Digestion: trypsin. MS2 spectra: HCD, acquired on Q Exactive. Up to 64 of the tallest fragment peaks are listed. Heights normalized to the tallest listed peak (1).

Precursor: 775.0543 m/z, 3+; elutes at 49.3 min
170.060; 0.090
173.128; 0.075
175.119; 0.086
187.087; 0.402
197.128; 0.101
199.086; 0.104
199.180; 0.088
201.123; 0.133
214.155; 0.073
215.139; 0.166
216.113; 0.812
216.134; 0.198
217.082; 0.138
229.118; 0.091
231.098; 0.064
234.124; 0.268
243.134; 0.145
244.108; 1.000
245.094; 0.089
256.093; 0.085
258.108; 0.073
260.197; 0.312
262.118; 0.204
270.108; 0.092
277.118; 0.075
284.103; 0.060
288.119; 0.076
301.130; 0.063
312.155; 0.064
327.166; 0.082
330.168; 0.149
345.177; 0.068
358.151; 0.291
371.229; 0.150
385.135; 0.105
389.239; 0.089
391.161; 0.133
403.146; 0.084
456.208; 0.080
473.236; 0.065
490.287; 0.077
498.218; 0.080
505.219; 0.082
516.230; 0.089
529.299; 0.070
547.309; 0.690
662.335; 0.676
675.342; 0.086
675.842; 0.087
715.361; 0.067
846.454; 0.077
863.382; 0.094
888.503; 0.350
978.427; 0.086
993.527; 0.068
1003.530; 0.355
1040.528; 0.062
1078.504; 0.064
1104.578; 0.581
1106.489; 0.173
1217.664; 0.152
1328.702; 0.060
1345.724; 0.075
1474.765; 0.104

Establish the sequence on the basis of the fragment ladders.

Since the precursor at m/z 775.0543 has charge 3+, its neutral mass is 2322.141 Da.

y ladder from the C-terminus, baseline water + proton = 19.018:
y2 260.197: +241.179 = a gap consistent with K + L/I
y3 389.239: +129.042 = E
y4 490.287: +101.048 = T
y5 547.309: +57.022 = G
y6 662.335: +115.026 = D
y8 888.503: +226.168 = maybe L/I + L/I
y9 1003.530: +115.027 = D
y10 1104.578: +101.048 = T
y11 1217.664: +113.086 = L/I
y12 1345.724: +128.060 = Q
y13 1474.765: +129.041 = E
Interval from the last y ion to the full peptide (MH+): 848.38 = a gap (residues unknown)

b ions: N-terminus first, starting mass one proton (1.007):
b2 244.108: +243.101 = a gap consistent with D + Q, or E + N, or G + W
b3 358.151: +114.043 = N
b4 505.219: +147.068 = F
b ion 978.427: +473.208 = a gap (residues unknown)
b ion 1106.489: +128.062 = Q

Across the two ladders, b 505.219 to the complement of y 1474.765: 344.17 = a gap (residues unknown)

Sequence with mass gaps: <gap 243.101>NF<gap 344.17>EQLTD<gap 226.168>DGTE<gap 241.179>. L = Leu or Ile.

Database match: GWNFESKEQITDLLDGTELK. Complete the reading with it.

243.101 Da is GW, whose residues add up to 243.101.
344.17 Da is ESK, whose residues add up to 344.170.
226.168 Da is LL, whose residues add up to 226.168.
241.179 Da is LK, whose residues add up to 241.179.
Whole peptide: calculated 2322.138 Da, measured 2322.141.

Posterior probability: 0.99
Fragment annotation:
ion	m/z
int(IT-H2O)	197.128
int(DL-CO)	201.123
int(IT)	215.139
a2+	216.113
int(SK)	216.134
int(ES)	217.082
int(DL)	229.118
int(TE)	231.098
int(NF-CO)	234.124
int(EL)	243.134
b2+	244.108
int(EQ)	258.108
y2+	260.197
int(NF)	262.118
int(GTE-H2O)	270.108
int(FE)	277.118
int(GTE)	288.119
int(WN)	301.130
int(ITD-H2O)	312.155
int(ESK-H2O)	327.166
int(ITD)	330.168
int(ESK)	345.177
b3+	358.151
y3-H2O+	371.229
y3+	389.239
int(NFE)	391.161
int(DGTE)	403.146
int(SKEQ)	473.236
y4+	490.287
b4+	505.219
y5-H2O+	529.299
y5+	547.309
y6+	662.335
y8+	888.503
b8+	978.427
y9+	1003.530
y18++	1040.528
y10+	1104.578
b9+	1106.489
y11+	1217.664
y12-NH3+	1328.702
y12+	1345.724
y13+	1474.765